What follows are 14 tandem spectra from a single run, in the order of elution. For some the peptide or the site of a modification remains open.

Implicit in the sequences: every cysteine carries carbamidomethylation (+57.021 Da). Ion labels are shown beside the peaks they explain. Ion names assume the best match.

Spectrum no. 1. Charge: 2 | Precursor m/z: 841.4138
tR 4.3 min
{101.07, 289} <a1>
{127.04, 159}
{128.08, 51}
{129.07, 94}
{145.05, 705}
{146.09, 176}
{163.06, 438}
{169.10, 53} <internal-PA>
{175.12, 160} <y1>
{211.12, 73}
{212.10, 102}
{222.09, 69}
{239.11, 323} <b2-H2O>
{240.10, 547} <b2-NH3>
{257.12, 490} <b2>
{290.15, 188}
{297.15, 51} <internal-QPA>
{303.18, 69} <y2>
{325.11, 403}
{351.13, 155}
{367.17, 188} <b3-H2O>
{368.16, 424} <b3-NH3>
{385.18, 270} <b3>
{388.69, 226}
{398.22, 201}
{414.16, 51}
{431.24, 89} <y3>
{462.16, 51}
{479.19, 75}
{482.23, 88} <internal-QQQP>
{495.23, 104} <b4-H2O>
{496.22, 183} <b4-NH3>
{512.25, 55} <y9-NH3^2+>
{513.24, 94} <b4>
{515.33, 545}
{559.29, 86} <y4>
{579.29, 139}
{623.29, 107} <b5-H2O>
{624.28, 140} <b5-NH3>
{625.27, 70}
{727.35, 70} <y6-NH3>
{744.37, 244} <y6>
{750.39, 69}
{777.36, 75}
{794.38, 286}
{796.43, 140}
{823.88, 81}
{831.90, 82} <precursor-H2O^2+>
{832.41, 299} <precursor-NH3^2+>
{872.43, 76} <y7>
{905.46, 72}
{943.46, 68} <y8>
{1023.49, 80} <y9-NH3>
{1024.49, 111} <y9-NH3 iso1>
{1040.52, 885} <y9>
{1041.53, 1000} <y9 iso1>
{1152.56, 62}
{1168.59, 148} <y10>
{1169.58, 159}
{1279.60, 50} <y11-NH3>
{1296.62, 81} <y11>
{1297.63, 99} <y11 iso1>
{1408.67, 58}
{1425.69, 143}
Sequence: QQQQQPAQGQQQQR picked at isotope +1
Confidence: almost certain, 98%
Source protein: Uncharacterized protein (CHLRE_03g181100v5, A0A2K3DXS8)
Location: 310-323
Protein's organism: Chlamydomonas reinhardtii
Order not fixed by the main ion series: G9-Q10

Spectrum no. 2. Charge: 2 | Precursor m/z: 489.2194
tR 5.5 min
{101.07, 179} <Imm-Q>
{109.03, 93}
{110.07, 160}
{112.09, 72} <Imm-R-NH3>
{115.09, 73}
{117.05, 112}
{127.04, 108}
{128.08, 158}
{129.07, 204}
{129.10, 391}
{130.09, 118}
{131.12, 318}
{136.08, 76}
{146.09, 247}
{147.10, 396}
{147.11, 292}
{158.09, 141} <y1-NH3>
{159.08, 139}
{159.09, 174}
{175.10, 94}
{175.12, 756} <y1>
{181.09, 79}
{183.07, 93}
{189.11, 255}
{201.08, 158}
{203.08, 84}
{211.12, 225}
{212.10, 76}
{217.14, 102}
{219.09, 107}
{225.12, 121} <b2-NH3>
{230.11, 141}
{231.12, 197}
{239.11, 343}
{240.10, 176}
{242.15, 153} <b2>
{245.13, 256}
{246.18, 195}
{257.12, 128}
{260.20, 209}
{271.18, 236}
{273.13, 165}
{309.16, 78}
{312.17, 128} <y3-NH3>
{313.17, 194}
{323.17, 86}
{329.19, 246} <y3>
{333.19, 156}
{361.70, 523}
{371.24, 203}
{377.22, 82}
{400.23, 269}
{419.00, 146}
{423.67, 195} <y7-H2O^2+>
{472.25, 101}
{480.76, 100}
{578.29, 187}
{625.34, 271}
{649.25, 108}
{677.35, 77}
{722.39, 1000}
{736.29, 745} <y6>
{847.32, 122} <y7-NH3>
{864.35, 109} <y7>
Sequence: IQSCCPGR
Confidence: highly likely, 95%
Source protein: Uncharacterized protein (CHLRE_09g392282v5, A0A2K3DE97)
Location: 518-525
Protein's organism: Chlamydomonas reinhardtii
Order not fixed by the main ion series: S3-C5, P6-G7

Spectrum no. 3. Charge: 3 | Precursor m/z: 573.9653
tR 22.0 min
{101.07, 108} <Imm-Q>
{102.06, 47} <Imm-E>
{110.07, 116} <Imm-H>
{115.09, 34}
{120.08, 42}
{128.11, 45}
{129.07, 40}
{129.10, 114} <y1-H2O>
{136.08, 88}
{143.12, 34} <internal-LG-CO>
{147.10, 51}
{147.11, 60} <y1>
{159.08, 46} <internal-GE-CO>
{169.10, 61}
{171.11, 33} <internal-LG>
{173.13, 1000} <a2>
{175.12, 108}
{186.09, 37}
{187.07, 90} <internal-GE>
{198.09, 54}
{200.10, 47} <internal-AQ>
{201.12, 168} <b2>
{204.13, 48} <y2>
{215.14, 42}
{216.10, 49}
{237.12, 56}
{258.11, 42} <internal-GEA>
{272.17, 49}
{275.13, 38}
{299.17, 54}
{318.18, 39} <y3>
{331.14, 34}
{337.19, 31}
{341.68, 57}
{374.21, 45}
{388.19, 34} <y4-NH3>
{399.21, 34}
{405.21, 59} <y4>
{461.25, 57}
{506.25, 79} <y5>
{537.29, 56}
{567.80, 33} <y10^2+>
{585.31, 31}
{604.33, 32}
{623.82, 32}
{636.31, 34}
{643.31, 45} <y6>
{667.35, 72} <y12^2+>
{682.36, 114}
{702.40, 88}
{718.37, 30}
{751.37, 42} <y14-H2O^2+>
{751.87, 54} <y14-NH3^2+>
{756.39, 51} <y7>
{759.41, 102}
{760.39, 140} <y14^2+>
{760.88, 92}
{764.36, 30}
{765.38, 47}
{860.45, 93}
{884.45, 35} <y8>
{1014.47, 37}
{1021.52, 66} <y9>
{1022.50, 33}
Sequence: SLGEAQLHQLHTSNGK
Confidence: almost certain, 99%
Source protein: Subunit of axonemal inner dynein (p38, A4PET3)
Location: 10-25
Protein's organism: Chlamydomonas reinhardtii
Order not fixed by the main ion series: S1-L2, G3-E4, A5-Q6

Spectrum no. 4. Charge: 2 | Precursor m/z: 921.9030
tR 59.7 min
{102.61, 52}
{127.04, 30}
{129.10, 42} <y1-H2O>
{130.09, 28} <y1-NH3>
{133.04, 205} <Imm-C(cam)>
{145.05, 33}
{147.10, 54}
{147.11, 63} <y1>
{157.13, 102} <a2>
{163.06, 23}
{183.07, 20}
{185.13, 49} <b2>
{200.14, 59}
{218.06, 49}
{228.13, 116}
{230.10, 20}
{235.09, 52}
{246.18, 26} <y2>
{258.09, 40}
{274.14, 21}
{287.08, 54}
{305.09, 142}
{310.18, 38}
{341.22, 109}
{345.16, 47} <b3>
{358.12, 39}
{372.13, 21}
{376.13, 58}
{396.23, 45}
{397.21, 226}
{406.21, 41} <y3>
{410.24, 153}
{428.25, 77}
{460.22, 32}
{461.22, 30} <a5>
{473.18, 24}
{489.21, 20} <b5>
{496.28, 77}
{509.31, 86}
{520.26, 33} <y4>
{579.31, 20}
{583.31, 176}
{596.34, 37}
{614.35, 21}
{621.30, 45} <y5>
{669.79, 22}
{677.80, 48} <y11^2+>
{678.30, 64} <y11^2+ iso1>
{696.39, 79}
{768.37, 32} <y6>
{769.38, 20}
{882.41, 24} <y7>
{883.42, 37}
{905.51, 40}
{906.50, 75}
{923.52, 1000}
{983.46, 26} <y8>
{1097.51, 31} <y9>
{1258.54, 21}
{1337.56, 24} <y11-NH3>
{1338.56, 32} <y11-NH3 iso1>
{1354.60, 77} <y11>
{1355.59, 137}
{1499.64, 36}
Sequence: AICGSPCNTNFTNCVK
Confidence: almost certain, 99%
Order not fixed by the main ion series: A1-I2, G4-S5, P6-C7

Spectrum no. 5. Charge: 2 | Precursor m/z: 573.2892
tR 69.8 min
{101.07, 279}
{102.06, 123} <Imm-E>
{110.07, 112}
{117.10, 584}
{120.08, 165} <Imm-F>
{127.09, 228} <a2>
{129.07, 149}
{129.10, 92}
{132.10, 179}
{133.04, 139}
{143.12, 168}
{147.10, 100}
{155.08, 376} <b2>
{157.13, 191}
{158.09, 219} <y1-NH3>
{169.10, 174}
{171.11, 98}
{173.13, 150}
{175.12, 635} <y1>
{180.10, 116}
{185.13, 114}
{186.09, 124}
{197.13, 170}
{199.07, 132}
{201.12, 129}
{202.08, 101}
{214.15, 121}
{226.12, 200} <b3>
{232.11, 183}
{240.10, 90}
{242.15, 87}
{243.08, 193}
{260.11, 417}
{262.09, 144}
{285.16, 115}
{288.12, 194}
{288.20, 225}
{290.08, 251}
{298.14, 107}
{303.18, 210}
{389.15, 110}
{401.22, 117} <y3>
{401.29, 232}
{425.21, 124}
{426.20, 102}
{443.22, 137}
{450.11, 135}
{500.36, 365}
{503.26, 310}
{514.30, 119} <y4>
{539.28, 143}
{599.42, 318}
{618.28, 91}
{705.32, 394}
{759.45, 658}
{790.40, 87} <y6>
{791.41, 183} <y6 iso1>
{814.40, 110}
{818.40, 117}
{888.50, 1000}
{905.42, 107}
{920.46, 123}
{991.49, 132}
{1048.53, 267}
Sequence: GPAEFELPER picked at isotope +1
Confidence: almost certain, 99%
Source protein: SAM domain-containing protein (CHLRE_16g687966v5, A0A2K3CW66)
Location: 738-747
Protein's organism: Chlamydomonas reinhardtii
Order not fixed by the main ion series: G1-P2, F5-E6, P8-E9

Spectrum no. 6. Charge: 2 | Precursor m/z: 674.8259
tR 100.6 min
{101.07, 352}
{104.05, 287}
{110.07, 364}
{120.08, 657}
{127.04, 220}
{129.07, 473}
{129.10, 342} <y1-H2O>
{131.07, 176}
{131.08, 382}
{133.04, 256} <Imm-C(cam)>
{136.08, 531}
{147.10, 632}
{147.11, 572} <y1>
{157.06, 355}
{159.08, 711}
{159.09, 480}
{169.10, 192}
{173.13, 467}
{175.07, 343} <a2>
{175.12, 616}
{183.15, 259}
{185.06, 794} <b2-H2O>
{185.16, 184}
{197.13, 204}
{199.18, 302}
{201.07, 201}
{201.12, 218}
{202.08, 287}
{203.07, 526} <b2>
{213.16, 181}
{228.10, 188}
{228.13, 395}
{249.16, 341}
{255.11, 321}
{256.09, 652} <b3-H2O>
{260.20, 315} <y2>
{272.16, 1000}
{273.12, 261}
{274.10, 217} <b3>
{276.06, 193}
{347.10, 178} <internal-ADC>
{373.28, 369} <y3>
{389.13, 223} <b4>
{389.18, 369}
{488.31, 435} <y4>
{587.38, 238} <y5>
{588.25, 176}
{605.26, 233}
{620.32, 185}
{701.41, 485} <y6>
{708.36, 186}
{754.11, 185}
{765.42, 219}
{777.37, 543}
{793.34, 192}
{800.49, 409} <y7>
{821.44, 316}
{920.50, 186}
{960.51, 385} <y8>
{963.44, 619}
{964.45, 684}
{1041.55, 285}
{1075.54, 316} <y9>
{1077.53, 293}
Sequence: N[+0.9840]SADCVNVDLLK
Confidence: almost certain, 98%
Source protein: Flagellar associated protein (CHLRE_02g081050v5, A0A2K3E0J7)
Location: 25-36
Protein's organism: Chlamydomonas reinhardtii
Order not fixed by the main ion series: N1-S2

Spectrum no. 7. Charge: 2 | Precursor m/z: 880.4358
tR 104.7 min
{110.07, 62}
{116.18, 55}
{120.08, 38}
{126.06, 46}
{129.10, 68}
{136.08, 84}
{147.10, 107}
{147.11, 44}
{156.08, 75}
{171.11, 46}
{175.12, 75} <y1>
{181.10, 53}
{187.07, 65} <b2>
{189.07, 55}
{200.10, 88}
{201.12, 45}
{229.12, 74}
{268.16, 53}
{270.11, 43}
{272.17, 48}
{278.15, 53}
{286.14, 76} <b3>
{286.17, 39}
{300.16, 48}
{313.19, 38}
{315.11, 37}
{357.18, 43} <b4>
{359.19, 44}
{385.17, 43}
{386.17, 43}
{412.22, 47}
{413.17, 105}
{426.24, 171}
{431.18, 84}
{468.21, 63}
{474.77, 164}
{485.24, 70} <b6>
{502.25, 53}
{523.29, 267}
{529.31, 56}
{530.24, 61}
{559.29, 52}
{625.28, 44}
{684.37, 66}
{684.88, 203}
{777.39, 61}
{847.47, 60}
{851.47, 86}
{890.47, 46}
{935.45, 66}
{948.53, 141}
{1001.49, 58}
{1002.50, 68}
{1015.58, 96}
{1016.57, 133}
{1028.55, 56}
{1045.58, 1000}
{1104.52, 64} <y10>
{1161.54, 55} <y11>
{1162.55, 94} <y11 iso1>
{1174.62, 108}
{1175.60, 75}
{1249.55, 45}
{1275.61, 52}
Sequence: DAVAGALGPATMQQAAMR picked at isotope +1
Confidence: more likely than not, 80%

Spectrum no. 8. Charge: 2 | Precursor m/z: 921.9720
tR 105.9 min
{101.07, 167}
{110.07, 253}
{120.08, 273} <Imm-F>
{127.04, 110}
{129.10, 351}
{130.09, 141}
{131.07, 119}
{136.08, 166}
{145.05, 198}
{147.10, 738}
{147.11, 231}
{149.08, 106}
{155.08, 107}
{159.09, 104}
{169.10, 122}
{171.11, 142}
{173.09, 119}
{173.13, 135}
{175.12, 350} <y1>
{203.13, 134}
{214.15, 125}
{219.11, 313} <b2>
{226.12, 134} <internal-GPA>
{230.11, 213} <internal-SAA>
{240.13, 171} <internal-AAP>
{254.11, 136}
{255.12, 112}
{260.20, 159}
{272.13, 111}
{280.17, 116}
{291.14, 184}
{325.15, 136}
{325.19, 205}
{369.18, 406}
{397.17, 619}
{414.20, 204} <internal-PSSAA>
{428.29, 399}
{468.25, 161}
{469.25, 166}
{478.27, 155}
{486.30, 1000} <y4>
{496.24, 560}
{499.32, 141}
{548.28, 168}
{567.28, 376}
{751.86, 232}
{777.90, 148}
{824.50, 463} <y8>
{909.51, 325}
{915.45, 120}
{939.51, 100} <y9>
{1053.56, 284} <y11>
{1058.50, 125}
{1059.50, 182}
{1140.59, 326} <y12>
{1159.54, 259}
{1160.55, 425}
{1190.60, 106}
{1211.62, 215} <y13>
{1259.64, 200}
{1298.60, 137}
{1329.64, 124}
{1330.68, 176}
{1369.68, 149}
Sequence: FAAPSSAASGGN[+0.9840]GPAIPTIR
Confidence: highly likely, 90%
Source protein: Pherophorin domain-containing protein (CHLRE_02g142650v5, A0A2K3E425)
Location: 793-812
Protein's organism: Chlamydomonas reinhardtii
Order not fixed by the main ion series: F1-A2, A3-A7, G13-I16, P17-I19

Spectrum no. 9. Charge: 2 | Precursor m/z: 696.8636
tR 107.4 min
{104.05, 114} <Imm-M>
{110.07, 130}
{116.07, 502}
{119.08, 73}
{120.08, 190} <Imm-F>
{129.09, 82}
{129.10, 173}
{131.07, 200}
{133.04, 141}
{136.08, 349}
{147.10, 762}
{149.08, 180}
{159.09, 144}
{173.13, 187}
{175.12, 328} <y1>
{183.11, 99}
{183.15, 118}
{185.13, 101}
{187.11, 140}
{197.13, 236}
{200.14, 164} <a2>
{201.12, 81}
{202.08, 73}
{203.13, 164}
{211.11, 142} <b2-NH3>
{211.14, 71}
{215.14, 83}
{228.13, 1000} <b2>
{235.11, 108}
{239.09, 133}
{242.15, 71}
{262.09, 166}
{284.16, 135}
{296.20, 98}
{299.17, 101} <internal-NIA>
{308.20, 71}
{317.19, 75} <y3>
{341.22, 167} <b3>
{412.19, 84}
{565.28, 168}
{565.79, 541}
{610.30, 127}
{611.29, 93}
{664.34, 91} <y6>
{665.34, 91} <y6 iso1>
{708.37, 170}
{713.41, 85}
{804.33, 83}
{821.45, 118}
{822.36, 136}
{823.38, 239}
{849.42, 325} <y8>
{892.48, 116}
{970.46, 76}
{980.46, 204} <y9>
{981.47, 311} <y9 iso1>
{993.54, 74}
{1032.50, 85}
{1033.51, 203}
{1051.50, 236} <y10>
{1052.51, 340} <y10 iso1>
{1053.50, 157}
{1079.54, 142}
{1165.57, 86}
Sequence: LNIAMGQFAEAAR picked at isotope +1
Confidence: almost certain, 99%
Source protein: Intraflagellar transport protein 144 (IFT144, A9XPA7)
Location: 1108-1120
Protein's organism: Chlamydomonas reinhardtii
Order not fixed by the main ion series: L1-N2, G6-Q7, F8-E10

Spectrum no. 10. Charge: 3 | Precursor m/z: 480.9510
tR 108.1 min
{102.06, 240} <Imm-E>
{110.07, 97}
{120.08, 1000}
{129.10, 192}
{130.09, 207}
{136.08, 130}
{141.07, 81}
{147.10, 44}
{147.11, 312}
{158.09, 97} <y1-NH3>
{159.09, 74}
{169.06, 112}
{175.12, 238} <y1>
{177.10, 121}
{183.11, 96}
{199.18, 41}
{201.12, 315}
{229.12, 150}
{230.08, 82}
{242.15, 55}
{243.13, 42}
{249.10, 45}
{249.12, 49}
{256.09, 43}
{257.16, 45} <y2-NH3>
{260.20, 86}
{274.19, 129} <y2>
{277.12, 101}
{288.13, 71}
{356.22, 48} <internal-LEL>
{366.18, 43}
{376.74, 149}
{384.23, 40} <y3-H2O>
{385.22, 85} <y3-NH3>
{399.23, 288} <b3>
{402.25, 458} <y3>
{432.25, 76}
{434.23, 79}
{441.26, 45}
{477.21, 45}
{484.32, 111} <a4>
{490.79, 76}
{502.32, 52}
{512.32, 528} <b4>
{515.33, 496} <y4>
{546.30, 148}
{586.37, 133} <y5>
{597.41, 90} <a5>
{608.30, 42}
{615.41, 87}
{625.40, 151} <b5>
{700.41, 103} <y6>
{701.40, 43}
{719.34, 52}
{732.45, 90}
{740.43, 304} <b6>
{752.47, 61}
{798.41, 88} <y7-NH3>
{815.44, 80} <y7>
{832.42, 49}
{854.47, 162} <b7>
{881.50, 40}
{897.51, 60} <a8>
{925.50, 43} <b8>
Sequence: RLELLDNALQVR picked at isotope +1
Confidence: almost certain, 99%
Order not fixed by the main ion series: R1-E3

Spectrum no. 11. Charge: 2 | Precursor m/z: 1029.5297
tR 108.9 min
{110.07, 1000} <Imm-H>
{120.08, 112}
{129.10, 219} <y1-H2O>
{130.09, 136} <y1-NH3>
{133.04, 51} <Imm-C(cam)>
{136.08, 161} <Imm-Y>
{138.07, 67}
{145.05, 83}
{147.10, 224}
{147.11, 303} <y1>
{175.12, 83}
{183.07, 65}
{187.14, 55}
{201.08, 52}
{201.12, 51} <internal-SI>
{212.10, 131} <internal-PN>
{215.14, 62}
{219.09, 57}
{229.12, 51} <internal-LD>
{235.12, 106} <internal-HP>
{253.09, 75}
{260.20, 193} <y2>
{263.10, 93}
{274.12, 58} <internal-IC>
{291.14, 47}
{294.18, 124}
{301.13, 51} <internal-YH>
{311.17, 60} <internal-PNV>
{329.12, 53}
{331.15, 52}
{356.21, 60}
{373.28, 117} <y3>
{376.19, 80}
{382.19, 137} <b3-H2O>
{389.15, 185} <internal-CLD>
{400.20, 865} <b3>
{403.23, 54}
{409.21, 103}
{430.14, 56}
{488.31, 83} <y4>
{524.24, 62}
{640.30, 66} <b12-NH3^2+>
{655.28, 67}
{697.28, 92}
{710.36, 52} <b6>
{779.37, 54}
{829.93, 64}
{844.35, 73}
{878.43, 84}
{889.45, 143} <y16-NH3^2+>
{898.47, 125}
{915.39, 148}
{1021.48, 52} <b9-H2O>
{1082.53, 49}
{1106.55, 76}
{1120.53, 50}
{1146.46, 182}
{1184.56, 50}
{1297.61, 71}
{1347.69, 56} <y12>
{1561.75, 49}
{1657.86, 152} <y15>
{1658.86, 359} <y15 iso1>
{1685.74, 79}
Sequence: VYHPNVNSQGSICLDILK picked at isotope +1
Confidence: more likely than not, 65%
Alternatives: VYHPN[+0.9840]VNSQGSICLDILK, less likely, 15%; VYHPNVN[+0.9840]SQGSICLDILK, less likely, 5%
Either deamidation, or the instrument picked a heavier isotope.
Source protein: UBC core domain-containing protein (CHLRE_16g693700v5, A8JBJ3)
Location: 73-90
Protein's organism: Chlamydomonas reinhardtii

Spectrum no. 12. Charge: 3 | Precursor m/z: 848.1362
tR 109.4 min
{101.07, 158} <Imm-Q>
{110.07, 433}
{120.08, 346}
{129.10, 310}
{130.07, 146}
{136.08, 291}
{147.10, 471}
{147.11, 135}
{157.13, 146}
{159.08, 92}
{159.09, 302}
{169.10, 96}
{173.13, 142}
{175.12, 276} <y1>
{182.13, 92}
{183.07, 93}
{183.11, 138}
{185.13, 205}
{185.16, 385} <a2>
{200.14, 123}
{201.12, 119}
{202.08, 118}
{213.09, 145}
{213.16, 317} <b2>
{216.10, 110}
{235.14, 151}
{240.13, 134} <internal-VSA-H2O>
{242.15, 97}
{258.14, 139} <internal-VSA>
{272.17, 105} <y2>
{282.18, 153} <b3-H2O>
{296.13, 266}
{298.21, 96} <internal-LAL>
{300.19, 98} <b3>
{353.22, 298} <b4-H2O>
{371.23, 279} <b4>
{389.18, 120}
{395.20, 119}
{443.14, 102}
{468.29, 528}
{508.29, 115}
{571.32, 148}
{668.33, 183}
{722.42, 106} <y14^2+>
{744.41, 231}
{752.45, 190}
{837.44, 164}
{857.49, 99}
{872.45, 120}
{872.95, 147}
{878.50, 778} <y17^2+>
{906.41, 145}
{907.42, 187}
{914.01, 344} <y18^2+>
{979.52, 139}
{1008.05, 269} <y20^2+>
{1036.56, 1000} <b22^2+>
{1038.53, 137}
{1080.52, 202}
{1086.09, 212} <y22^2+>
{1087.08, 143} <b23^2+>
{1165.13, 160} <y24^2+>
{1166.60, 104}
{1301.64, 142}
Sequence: LVSAVGGMAPSQPALALRPAPSTPPR picked at isotope +1
Confidence: highly likely, 90%
Source protein: Abnormal spindle-like microcephaly-associated protein ASH domain-containing protein (CHLRE_07g354551v5, A0A2K3DLJ2)
Location: 2153-2178
Protein's organism: Chlamydomonas reinhardtii
Order not fixed by the main ion series: L1-V2, V5-G6, G7-M8, P10-Q12, P13-S22

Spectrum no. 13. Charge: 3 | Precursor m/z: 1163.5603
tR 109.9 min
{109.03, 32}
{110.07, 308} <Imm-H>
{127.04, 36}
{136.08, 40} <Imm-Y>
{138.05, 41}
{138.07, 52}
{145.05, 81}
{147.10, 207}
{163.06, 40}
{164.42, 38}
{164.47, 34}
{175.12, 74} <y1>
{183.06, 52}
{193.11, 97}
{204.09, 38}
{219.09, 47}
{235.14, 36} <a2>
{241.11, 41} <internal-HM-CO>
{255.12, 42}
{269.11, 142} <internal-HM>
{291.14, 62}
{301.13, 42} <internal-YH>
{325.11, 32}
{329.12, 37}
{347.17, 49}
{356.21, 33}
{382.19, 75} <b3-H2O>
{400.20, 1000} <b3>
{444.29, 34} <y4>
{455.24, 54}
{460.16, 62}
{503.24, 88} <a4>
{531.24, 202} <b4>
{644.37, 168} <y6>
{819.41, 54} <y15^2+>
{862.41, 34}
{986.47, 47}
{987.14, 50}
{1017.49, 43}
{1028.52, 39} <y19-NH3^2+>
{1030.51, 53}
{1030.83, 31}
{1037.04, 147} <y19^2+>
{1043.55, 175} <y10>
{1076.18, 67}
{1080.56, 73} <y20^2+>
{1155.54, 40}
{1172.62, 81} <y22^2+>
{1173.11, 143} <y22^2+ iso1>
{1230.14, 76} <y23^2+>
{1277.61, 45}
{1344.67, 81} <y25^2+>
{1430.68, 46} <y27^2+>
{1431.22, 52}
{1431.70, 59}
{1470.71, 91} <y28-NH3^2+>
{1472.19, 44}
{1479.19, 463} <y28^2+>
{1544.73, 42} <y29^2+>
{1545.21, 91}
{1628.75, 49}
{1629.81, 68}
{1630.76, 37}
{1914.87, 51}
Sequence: VYHMPGDNDDALSPPIQPERPDGNLDAEVVAR picked at isotope +1
Confidence: highly likely, 90%
Source protein: adenylate kinase (CHLRE_12g519950v5, A0A2K3D425)
Location: 1371-1402
Protein's organism: Chlamydomonas reinhardtii
Order not fixed by the main ion series: V1-H3, G6-D7, N8-D9, A11-L12, P14-Q17, P18-D22, G23-D26, A27-E28, V29-A31

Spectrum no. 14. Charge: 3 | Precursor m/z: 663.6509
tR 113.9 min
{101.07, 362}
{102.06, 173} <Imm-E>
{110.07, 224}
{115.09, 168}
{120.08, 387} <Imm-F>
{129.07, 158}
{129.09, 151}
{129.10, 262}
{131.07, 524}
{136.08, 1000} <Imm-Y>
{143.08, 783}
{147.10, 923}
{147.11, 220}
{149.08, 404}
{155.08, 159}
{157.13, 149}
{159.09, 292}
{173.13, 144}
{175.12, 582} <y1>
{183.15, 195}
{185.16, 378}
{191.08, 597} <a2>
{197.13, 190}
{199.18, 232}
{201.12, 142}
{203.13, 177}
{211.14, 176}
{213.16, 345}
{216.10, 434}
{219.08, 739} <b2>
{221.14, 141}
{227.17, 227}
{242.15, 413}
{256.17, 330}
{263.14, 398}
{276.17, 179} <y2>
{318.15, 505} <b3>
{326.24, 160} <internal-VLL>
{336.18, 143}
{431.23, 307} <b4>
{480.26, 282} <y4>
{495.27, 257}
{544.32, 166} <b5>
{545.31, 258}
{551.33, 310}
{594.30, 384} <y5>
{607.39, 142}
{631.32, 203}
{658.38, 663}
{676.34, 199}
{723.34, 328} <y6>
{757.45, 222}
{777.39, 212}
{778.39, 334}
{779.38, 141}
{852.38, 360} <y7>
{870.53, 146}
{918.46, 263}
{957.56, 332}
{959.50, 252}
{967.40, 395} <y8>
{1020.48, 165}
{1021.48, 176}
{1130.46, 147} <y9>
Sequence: SMVLLVTN[+0.9840]YDEENGFTR
Confidence: about even, 60%
Alternatives: SMVLLVTNYDEENGFTR picked at isotope +1, less likely, 25%
Either deamidation, or the instrument picked a heavier isotope.
Source protein: Flagellar radial spoke protein 1 (RSP1, Q27YU0)
Location: 368-384
Protein's organism: Chlamydomonas reinhardtii

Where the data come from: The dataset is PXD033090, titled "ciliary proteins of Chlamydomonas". Species: Chlamydomonas reinhardtii. Cilia isolated by pH shock deciliation and sucrose gradient; RIPA lysis, acetone precipitation, reduction/alkylation, trypsin digestion in SDC; nano-LC C18 (EASY-nLC1200) on Q Exactive HF-X, DDA top 20 HCD; label-free quantification. Experimental condition: strain: 21gr (CC-1690, mt+); genotype: wild type; material: cilia. The peptides result from digestion with trypsin. Note that fragmentation was by HCD.